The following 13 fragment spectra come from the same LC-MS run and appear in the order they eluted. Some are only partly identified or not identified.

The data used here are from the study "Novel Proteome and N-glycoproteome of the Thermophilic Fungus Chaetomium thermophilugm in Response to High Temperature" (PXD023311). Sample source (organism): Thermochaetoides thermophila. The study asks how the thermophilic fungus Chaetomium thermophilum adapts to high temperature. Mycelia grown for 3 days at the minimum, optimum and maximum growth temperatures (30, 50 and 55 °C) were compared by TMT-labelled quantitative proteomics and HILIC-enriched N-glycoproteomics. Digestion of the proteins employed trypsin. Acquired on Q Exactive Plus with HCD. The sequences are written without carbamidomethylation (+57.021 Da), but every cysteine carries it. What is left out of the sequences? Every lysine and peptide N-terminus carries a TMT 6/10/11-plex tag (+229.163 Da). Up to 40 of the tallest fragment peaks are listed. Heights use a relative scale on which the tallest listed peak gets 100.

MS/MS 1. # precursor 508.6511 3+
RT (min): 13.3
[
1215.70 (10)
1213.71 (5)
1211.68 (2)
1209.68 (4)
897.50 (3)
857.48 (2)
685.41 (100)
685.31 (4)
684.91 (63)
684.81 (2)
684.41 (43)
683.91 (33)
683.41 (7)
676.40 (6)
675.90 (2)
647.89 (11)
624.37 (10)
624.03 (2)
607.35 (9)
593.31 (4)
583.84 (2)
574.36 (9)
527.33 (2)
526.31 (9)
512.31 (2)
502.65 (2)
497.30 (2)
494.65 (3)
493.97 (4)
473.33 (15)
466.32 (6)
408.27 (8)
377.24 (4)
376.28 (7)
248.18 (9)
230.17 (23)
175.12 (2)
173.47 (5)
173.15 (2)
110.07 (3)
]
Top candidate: FSETKPK [0.90]
Explained peaks: 376.28 [y1]; 473.33 [y2]; 466.32 [y4^2+]; 574.36 [y6^2+]; 377.24 [b1]; 593.31 [b3]; 526.31 [b5^2+]; 502.65 [parent-H2O^3+]; 230.17 [tag ion]

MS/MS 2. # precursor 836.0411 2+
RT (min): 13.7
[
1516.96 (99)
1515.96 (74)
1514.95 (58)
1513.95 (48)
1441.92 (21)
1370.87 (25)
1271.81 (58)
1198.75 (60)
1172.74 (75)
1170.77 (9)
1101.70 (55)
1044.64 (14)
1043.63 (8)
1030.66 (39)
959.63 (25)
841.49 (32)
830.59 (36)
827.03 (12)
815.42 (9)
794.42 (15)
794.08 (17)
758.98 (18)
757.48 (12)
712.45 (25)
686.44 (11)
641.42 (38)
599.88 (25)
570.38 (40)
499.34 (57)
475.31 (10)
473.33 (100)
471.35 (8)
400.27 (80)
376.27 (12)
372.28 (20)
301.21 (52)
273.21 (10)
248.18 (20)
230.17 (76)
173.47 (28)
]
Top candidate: AVVAAAEKPK [0.99]
Explained peaks: 376.27 [y1]; 473.33 [y2]; 830.59 [y3]; 959.63 [y4]; 1030.66 [y5]; 1101.70 [y6]; 1172.74 [y7]; 1271.81 [y8]; 1370.87 [y9]; 301.21 [b1]; 400.27 [b2]; 499.34 [b3]; 570.38 [b4]; 641.42 [b5]; 712.45 [b6]; 841.49 [b7]; 1198.75 [b8]; 599.88 [b8^2+]; 273.21 [a1]; 372.28 [a2]; 471.35 [a3]; 1170.77 [a8]; 827.03 [parent-H2O^2+]; 230.17 [tag ion]

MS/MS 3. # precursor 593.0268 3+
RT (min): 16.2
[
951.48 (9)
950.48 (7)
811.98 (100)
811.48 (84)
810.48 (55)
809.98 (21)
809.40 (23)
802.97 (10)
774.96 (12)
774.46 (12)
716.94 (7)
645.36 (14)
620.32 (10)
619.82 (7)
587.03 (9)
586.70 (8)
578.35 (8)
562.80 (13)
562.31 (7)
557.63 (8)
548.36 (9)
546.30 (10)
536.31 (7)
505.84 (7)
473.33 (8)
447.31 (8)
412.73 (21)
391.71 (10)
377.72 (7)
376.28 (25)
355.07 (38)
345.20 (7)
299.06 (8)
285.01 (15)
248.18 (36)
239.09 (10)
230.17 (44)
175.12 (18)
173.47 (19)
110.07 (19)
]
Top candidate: DTINIKEEK [0.60] or DKARTLEEK [0.30]
Explained peaks under the best match: 376.28 [y1]; 716.94 [y8^2+]; 345.20 [b1]; 587.03 [parent-H2O^3+]; 230.17 [tag ion]

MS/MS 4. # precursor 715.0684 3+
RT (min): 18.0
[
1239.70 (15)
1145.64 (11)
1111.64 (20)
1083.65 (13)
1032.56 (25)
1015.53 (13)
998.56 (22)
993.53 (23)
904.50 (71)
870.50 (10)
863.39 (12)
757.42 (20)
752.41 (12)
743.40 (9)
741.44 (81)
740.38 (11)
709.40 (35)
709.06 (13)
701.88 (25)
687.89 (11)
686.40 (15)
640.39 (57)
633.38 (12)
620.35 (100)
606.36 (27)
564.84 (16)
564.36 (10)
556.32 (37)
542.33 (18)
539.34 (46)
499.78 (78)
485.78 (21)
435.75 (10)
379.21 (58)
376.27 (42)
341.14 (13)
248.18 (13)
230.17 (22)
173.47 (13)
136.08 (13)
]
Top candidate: RQQDLQLQYTTYK [0.99]
Explained peaks: 376.27 [y1]; 539.34 [y2]; 640.39 [y3]; 741.44 [y4]; 904.50 [y5]; 1032.56 [y6]; 1145.64 [y7]; 757.42 [b4]; 379.21 [b4^2+]; 870.50 [b5]; 435.75 [b5^2+]; 998.56 [b6]; 499.78 [b6^2+]; 1111.64 [b7]; 556.32 [b7^2+]; 1239.70 [b8]; 620.35 [b8^2+]; 701.88 [b9^2+]; 752.41 [b10^2+]; 1015.53 [y6-NH3]; 743.40 [b10-H2O^2+]; 1083.65 [a7]; 709.06 [parent-H2O^3+]; 709.40 [parent-NH3^3+]; 136.08 [imm Y]; 230.17 [tag ion]

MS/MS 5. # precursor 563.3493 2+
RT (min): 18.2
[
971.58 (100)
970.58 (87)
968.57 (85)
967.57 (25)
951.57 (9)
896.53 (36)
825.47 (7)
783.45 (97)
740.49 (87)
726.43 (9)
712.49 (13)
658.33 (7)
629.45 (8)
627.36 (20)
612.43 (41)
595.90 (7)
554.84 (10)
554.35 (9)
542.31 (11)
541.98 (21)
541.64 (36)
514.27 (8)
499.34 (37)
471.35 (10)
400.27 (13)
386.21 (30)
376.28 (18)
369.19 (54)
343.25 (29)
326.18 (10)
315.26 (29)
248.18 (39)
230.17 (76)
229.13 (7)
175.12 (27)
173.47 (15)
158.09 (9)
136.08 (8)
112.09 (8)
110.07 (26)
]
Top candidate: IGVLQPGGR [0.99]
Explained peaks: 175.12 [y1]; 386.21 [y4]; 514.27 [y5]; 627.36 [y6]; 726.43 [y7]; 783.45 [y8]; 343.25 [b1]; 400.27 [b2]; 499.34 [b3]; 612.43 [b4]; 740.49 [b5]; 158.09 [y1-NH3]; 369.19 [y4-NH3]; 315.26 [a1]; 471.35 [a3]; 712.49 [a5]; 554.35 [parent-H2O^2+]; 112.09 [imm R-NH3]; 230.17 [tag ion]

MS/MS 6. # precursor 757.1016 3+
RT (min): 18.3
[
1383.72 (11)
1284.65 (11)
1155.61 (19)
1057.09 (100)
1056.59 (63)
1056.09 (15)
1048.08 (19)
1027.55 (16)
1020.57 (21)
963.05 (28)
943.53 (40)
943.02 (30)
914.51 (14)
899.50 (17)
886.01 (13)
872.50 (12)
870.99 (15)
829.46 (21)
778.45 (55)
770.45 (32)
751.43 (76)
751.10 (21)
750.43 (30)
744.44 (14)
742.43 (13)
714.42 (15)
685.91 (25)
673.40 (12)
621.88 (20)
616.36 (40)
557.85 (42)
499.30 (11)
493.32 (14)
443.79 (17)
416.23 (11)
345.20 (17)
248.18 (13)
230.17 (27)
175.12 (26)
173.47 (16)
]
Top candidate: DAIKVEQQEGTLGGPIR [0.99]
Explained peaks: 175.12 [y1]; 499.30 [y5]; 770.45 [y8]; 899.50 [y9]; 1027.55 [y10]; 1155.61 [y11]; 1284.65 [y12]; 1383.72 [y13]; 870.99 [y14^2+]; 963.05 [y16^2+]; 345.20 [b1]; 416.23 [b2]; 443.79 [b4^2+]; 493.32 [b5^2+]; 557.85 [b6^2+]; 621.88 [b7^2+]; 685.91 [b8^2+]; 750.43 [b9^2+]; 829.46 [b11^2+]; 886.01 [b12^2+]; 914.51 [b13^2+]; 943.02 [b14^2+]; 1048.08 [b16^2+]; 751.10 [parent-H2O^3+]; 751.43 [parent-NH3^3+]; 230.17 [tag ion]; 943.53 [b14^2+ isotope]

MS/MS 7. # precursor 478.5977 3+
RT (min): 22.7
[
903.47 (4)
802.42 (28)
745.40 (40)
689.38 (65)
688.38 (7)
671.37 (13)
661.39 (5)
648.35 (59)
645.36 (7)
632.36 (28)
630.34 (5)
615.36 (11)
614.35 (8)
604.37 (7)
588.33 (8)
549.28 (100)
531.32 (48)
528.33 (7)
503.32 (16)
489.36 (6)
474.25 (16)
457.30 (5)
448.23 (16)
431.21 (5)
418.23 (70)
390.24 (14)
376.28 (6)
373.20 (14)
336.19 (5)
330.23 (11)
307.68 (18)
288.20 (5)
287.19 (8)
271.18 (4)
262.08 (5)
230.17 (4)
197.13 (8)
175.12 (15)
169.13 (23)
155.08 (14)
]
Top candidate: GMLTGPVTCLR [0.99]
Explained peaks: 175.12 [y1]; 288.20 [y2]; 448.23 [y3]; 549.28 [y4]; 648.35 [y5]; 745.40 [y6]; 373.20 [y6^2+]; 802.42 [y7]; 903.47 [y8]; 287.19 [b1]; 418.23 [b2]; 531.32 [b3]; 632.36 [b4]; 689.38 [b5]; 271.18 [y2-NH3]; 431.21 [y3-NH3]; 630.34 [y5-H2O]; 614.35 [b4-H2O]; 671.37 [b5-H2O]; 390.24 [a2]; 503.32 [a3]; 604.37 [a4]; 661.39 [a5]; 155.08 [GP internal]; 169.13 [PV-CO internal]; 197.13 [PV internal]; 262.08 [TC internal]; 230.17 [tag ion]

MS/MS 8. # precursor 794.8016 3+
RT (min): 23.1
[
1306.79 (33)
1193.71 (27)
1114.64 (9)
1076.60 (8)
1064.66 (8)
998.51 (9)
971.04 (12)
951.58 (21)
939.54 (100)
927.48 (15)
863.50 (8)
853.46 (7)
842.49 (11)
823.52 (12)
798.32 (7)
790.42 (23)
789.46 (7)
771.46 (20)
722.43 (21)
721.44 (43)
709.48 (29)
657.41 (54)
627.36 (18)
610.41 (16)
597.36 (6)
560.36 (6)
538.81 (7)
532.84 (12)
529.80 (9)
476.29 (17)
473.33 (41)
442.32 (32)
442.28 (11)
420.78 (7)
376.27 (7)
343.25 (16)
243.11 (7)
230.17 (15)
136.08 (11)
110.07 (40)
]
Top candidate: IVPAVNQIELHPANPSPK [0.99]
Explained peaks: 376.27 [y1]; 473.33 [y2]; 560.36 [y3]; 657.41 [y4]; 771.46 [y5]; 842.49 [y6]; 939.54 [y7]; 1076.60 [y8]; 538.81 [y8^2+]; 971.04 [y16^2+]; 343.25 [b1]; 442.32 [b2]; 610.41 [b4]; 709.48 [b5]; 823.52 [b6]; 951.58 [b7]; 1064.66 [b8]; 1193.71 [b9]; 1306.79 [b10]; 722.43 [b11^2+]; 863.50 [b14^2+]; 529.80 [y8-H2O^2+]; 243.11 [NQ internal]; 110.07 [imm H]; 230.17 [tag ion]

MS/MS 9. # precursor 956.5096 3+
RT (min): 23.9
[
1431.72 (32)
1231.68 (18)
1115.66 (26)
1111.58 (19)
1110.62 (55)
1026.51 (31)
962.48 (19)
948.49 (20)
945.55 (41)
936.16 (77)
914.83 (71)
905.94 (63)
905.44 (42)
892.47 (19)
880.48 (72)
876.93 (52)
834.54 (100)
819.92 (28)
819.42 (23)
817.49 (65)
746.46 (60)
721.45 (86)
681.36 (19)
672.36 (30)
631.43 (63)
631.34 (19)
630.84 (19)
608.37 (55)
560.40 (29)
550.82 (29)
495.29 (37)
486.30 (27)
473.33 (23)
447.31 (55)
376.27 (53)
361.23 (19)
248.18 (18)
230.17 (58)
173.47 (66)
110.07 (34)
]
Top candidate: GAHLLIHECTFEDGLQADALAK [0.99]
Explained peaks: 376.27 [y1]; 447.31 [y2]; 560.40 [y3]; 631.43 [y4]; 746.46 [y5]; 817.49 [y6]; 945.55 [y7]; 1115.66 [y9]; 495.29 [b3]; 608.37 [b4]; 721.45 [b5]; 361.23 [b5^2+]; 834.54 [b6]; 486.30 [b7^2+]; 550.82 [b8^2+]; 630.84 [b9^2+]; 681.36 [b10^2+]; 819.42 [b12^2+]; 876.93 [b13^2+]; 905.44 [b14^2+]; 672.36 [b10-H2O^2+]; 110.07 [imm H]; 230.17 [tag ion]; 631.34 [b9^2+ isotope]; 819.92 [b12^2+ isotope]; 905.94 [b14^2+ isotope]

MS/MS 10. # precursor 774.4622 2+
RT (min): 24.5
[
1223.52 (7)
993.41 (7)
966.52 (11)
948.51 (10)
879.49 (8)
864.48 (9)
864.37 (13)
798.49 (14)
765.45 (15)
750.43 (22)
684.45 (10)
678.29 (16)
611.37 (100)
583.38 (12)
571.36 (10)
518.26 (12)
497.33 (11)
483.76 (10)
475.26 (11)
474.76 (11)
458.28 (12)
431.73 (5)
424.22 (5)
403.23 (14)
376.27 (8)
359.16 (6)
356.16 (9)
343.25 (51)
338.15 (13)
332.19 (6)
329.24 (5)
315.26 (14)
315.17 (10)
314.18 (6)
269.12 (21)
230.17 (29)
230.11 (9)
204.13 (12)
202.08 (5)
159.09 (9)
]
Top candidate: VELLNPNYK [0.99]
Explained peaks: 376.27 [y1]; 750.43 [y4]; 864.48 [y5]; 329.24 [b1]; 458.28 [b2]; 571.36 [b3]; 684.45 [b4]; 798.49 [b5]; 230.17 [tag ion]

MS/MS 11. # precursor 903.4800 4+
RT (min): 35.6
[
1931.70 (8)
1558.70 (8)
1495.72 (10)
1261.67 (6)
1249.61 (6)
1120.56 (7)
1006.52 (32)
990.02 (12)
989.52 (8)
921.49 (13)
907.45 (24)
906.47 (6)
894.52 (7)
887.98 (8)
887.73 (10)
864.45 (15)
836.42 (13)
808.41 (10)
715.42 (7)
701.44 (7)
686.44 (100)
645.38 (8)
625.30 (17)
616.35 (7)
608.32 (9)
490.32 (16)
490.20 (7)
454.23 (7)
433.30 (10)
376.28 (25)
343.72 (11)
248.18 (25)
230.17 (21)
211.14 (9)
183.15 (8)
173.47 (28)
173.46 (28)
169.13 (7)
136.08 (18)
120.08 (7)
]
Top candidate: QYSPMAVNEM[Oxidation]VPLIFAGVNGYLDAVPVNK [0.90]
Explained peaks: 376.28 [y1]; 490.32 [y2]; 686.44 [y4]; 343.72 [y4^2+]; 608.32 [b3]; 836.42 [b5]; 907.45 [b6]; 1006.52 [b7]; 1120.56 [b8]; 1249.61 [b9]; 1495.72 [b11]; 887.98 [y15-H2O^2+]; 183.15 [PL-CO internal]; 211.14 [PL internal]; 490.20 [VNEM[Oxidation] internal]; 120.08 [imm F]; 136.08 [imm Y]; 230.17 [tag ion]

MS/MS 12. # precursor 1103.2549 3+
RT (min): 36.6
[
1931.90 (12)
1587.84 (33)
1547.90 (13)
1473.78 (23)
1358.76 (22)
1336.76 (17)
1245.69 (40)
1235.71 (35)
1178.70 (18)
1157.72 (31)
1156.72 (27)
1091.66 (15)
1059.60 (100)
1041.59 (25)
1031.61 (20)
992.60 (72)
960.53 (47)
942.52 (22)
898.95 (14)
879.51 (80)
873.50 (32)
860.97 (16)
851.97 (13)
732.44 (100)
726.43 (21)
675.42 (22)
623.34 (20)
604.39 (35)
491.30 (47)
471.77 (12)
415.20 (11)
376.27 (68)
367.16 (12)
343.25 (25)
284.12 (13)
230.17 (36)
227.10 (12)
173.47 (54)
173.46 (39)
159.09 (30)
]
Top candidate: IPTNAFSVWLDNPEGTTGSVLFGAIDK [0.99]
Explained peaks: 376.27 [y1]; 491.30 [y2]; 604.39 [y3]; 675.42 [y4]; 732.44 [y5]; 879.51 [y6]; 992.60 [y7]; 1091.66 [y8]; 1178.70 [y9]; 1235.71 [y10]; 1336.76 [y11]; 860.97 [y15^2+]; 343.25 [b1]; 726.43 [b5]; 873.50 [b6]; 960.53 [b7]; 1059.60 [b8]; 1245.69 [b9]; 1358.76 [b10]; 1473.78 [b11]; 1587.84 [b12]; 851.97 [y15-H2O^2+]; 942.52 [b7-H2O]; 1041.59 [b8-H2O]; 1031.61 [a8]; 227.10 [PE internal]; 284.12 [PEG internal]; 415.20 [WLD internal]; 159.09 [imm W]; 230.17 [tag ion]

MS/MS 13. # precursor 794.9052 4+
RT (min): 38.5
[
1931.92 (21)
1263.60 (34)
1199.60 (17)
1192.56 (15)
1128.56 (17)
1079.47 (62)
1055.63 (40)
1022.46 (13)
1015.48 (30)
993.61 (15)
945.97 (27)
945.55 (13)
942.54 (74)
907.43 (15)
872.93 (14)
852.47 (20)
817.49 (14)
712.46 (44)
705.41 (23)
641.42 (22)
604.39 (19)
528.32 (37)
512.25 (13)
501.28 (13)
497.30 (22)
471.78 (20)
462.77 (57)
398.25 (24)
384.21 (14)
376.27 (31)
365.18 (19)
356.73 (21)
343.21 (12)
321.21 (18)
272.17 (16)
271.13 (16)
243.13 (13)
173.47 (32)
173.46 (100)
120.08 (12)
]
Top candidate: VAQIATELLEMGADEIALGDTTGM[Oxidation]GTAPR [0.90]
Explained peaks: 272.17 [y2]; 343.21 [y3]; 501.28 [y5]; 907.43 [y9]; 1022.46 [y10]; 1079.47 [y11]; 1192.56 [y12]; 1263.60 [y13]; 641.42 [b4]; 712.46 [b5]; 942.54 [b7]; 1055.63 [b8]; 1015.48 [y11-CH4SO]; 1128.56 [y12-CH4SO]; 1199.60 [y13-CH4SO]